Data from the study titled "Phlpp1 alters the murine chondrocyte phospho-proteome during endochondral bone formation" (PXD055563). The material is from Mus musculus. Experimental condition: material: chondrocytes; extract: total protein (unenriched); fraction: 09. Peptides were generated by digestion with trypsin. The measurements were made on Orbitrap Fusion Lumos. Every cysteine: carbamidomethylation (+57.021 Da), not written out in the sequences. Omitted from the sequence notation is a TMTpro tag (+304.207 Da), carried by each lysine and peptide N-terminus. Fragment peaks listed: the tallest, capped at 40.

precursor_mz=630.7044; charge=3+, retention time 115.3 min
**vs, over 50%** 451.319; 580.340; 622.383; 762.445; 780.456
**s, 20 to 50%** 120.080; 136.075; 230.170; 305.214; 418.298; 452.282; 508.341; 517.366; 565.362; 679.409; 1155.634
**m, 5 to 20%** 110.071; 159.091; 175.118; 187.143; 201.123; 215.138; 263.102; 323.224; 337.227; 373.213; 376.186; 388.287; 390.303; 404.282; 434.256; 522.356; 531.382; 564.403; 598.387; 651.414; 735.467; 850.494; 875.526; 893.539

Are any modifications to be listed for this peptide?
None to report.

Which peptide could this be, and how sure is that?
FQVTIFDLGGGK
Reliability: 0.99
Other candidates: none

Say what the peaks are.
- 120.080: imm. F
- 187.143: int. TI-CO
- 201.123: int. VT
- 215.138: int. TI
- 263.102: int. FD
- 305.214: whole tag
- 376.186: int. IFD
- 451.319: y(1)
- 452.282: b(1)
- 508.341: y(2)
- 565.362: y(3)
- 580.340: b(2)
- 622.383: y(4)
- 651.414: a(3)
- 679.409: b(3)
- 735.467: y(5)
- 762.445: b(4)-H2O
- 780.456: b(4)
- 850.494: y(6)
- 875.526: b(5)-H2O
- 893.539: b(5)
- 1155.634: b(7)